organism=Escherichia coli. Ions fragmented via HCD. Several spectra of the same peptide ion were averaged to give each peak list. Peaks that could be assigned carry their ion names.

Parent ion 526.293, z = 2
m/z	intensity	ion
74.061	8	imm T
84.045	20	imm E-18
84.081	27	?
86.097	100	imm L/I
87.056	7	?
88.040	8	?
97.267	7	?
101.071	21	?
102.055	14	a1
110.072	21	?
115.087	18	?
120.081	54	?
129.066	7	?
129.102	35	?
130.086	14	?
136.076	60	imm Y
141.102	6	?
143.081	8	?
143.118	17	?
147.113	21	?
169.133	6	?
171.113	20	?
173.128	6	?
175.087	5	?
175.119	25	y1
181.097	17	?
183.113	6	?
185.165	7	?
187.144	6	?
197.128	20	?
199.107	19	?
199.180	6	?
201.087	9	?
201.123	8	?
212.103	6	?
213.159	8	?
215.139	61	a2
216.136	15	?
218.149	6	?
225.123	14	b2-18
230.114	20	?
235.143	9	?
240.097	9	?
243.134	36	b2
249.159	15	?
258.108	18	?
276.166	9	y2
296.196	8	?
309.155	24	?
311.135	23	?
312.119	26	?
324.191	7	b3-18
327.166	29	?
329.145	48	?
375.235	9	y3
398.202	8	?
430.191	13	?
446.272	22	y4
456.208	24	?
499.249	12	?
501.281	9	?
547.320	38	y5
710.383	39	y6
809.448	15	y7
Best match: ELVYTAVTR [secure]
Calculated monoisotopic mass: 1050.5710 Da
Protein: RecBCD enzyme subunit RecD (recD, P04993)
Residues the ladder does not order: E1-L2